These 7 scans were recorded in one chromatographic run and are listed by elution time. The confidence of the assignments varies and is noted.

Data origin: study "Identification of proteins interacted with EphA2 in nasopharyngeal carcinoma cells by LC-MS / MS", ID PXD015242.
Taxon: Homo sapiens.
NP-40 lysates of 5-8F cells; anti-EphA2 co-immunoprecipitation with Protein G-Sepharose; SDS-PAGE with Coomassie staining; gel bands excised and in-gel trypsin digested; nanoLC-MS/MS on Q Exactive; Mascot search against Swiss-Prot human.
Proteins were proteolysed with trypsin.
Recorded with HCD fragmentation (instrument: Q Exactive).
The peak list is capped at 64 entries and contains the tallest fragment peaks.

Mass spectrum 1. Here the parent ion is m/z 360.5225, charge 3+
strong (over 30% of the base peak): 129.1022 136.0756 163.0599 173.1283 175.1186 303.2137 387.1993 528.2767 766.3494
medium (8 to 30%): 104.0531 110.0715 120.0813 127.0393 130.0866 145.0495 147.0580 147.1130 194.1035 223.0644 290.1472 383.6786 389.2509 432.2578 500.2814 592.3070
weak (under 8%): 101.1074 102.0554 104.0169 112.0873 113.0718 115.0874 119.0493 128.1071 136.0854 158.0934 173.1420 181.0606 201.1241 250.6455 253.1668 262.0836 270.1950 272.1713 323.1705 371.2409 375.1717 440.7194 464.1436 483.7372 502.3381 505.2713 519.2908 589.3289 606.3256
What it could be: unidentified

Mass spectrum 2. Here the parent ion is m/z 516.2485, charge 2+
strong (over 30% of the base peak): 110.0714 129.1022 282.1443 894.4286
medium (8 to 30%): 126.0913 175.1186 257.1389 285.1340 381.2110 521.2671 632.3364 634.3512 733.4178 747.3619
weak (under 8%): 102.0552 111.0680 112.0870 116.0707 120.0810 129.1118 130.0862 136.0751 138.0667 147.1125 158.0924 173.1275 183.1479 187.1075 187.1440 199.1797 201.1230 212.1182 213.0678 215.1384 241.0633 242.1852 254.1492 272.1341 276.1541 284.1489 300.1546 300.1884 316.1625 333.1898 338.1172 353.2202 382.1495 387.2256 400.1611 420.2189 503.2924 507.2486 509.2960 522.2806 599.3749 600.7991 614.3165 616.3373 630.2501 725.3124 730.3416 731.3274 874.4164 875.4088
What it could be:
- HFDE[Methyl]TVNR (70%)
Peak annotations:
* 110.0714 = immonium H
* 112.0870 = immonium R-NH3
* 120.0810 = immonium F
* 129.1118 = immonium R
* 158.0924 = y1-NH3
* 173.1275 = int. TV-CO
* 175.1186 = y1
* 201.1230 = int. TV
* 257.1389 = a2
* 272.1341 = y2-NH3
* 285.1340 = b2
* 382.1495 = b3-H2O
* 400.1611 = b3
* 632.3364 = y5
* 730.3416 = y6-NH3
* 747.3619 = y6
* 894.4286 = y7

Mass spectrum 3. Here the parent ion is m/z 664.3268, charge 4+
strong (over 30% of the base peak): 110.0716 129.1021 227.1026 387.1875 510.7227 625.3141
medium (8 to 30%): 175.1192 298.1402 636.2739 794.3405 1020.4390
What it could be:
- KENSGAAEKPVTIHATPEGTSE[Methyl]AC[Carbamidomethyl]R (35%)
Peak annotations:
* 110.0716 = immonium H
* 175.1192 = y1
* 510.7227 = y9 2+
* 636.2739 = y5
* 794.3405 = y7
* 1020.4390 = y9

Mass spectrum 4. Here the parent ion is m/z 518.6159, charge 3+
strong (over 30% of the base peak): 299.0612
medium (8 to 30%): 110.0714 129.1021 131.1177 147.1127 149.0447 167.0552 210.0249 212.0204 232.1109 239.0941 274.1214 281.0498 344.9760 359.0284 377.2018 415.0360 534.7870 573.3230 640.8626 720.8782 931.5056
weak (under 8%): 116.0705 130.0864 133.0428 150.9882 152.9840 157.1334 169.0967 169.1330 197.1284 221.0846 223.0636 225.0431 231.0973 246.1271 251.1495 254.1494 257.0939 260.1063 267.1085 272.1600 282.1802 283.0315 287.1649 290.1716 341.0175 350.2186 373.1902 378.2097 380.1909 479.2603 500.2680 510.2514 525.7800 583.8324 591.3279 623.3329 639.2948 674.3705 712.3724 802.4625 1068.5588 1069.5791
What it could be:
- LC[Carbamidomethyl]VLHEKTPVSE[Methyl]K (90%)
Theoretical neutral mass: 1552.8283 Da | From protein: Albumin (ALB, P02769) | Location: 483-495 | Protein's organism: Bos taurus
Peak annotations:
* 110.0714 = immonium H
* 129.1021 = y1-H2O
* 130.0864 = y1-NH3
* 133.0428 = immonium C(cam)
* 147.1127 = y1
* 246.1271 = a2
* 272.1600 = y2-H2O
* 274.1214 = b2
* 287.1649 = y5 2+
* 290.1716 = y2
* 350.2186 = int. VLH
* 373.1902 = b3
* 377.2018 = y3
* 380.1909 = int. LHE
* 479.2603 = int. VLHE
* 510.2514 = int. C[Carbamidomethyl]VLH
* 525.7800 = y9-H2O 2+
* 534.7870 = y9 2+
* 573.3230 = y5
* 591.3279 = y10 2+
* 623.3329 = b5
* 640.8626 = y11 2+
* 674.3705 = y6
* 720.8782 = y12 2+
* 802.4625 = y7
* 931.5056 = y8
* 1068.5588 = y9

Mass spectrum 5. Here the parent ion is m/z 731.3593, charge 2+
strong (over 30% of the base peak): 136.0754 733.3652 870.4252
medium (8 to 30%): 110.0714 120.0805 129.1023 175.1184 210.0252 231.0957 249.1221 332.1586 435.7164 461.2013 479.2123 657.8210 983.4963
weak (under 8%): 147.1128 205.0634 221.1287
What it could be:
- FTTEIHPSC[Propionamide]VTR (70%)
Peak annotations:
* 110.0714 = immonium H
* 120.0805 = immonium F
* 175.1184 = y1
* 221.1287 = a2
* 231.0957 = int. TE
* 249.1221 = b2
* 332.1586 = b3-H2O
* 435.7164 = y7 2+
* 461.2013 = b4-H2O
* 479.2123 = b4
* 657.8210 = y11 2+
* 733.3652 = y6
* 870.4252 = y7
* 983.4963 = y8

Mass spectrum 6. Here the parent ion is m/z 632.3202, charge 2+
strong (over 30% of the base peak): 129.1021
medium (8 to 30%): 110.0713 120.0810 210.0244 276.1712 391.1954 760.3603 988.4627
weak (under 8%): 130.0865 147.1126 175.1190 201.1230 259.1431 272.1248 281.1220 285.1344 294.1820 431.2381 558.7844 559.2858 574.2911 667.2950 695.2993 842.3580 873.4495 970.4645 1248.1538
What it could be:
- FKDLGEE[Methyl]HFK (80%)
- FKDLGE[Methyl]EHFK (10%)
Same sequence; the site is what is uncertain.
From protein: Albumin (ALB, P02769) | Location: 35-44 | Protein's organism: Bos taurus
Peak annotations, assuming the first:
* 110.0713 = immonium H
* 120.0810 = immonium F
* 129.1021 = y1-H2O
* 130.0865 = y1-NH3
* 147.1126 = y1
* 259.1431 = b2-NH3
* 276.1712 = b2
* 281.1220 = int. E[Methyl]H
* 285.1344 = int. HF
* 294.1820 = y2
* 391.1954 = b3
* 431.2381 = y3
* 558.7844 = y9 2+
* 559.2858 = y9 2+ 13C
* 574.2911 = y4
* 760.3603 = y6
* 873.4495 = y7
* 970.4645 = b8
* 988.4627 = y8

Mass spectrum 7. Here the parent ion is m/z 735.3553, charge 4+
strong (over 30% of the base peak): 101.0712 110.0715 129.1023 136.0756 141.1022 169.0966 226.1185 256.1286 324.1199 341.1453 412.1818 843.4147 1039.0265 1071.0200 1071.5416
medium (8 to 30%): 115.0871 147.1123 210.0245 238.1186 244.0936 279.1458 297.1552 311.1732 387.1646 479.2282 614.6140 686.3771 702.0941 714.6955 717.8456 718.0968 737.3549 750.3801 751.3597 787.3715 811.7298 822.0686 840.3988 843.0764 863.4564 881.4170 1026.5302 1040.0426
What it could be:
- APQDPASMPC[Carbamidomethyl]TR[Methyl]PPSAPHYLTAVGM[Oxidation]GAK (35%)
Peak annotations:
* 101.0712 = immonium Q
* 110.0715 = immonium H
* 129.1023 = y1-H2O
* 136.0756 = immonium Y
* 141.1022 = a2
* 147.1123 = y1
* 169.0966 = b2
* 238.1186 = int. PAS-H2O
* 256.1286 = int. PAS
* 279.1458 = b3-H2O
* 297.1552 = b3
* 341.1453 = int. PQD
* 412.1818 = b4
* 479.2282 = y5
* 686.3771 = y8-CH4SO
* 750.3801 = y8
* 843.0764 = y24 3+
* 863.4564 = y9
* 881.4170 = y25 3+
* 1026.5302 = y10